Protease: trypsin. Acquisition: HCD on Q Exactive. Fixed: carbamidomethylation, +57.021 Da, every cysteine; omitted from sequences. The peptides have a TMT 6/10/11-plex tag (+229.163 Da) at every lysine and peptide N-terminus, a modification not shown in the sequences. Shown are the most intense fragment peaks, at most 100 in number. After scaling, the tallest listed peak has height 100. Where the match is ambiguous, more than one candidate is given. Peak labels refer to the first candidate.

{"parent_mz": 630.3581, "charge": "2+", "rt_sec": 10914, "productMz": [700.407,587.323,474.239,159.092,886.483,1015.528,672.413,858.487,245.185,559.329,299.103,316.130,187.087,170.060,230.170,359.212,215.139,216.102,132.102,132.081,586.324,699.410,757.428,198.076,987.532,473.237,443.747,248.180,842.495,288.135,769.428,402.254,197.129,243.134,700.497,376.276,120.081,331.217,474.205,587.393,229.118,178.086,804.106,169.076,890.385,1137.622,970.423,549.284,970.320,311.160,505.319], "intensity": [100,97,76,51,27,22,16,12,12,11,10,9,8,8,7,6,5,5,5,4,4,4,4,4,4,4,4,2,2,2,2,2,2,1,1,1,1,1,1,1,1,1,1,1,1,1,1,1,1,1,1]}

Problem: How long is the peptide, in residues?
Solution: Peptide length = 8 residues.

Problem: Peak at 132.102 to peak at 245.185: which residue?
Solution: The match is leucine or isoleucine (L/I): gap 113.083, residue mass 113.084.

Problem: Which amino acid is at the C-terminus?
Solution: Leucine or isoleucine, i.e. L/I.

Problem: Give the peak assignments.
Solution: 132.102: y1, 159.092: W immonium, 215.139: int. EL-CO, 229.118: int. DL, 230.170: intact tag, 243.134: int. EL, 245.185: y2, 288.135: int. WE-CO, 316.130: int. WE, 331.217: a1, 359.212: b1, 474.239: b2, 559.329: a3, 587.323: b3, 672.413: a4, 700.407: b4, 858.487: a5, 886.483: b5, 987.532: a6, 1015.528: b6

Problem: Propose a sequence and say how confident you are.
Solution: EDLIWELL, almost certain, 99%

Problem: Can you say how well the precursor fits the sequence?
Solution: The m/z calculates to 630.3579, so the error is +0.4 ppm.

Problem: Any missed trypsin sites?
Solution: It has none.

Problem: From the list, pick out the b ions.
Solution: b1, b2, b3, b4, b5 and b6.

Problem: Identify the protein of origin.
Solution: Serotransferrin (TF, P02787), residues 279 to 286.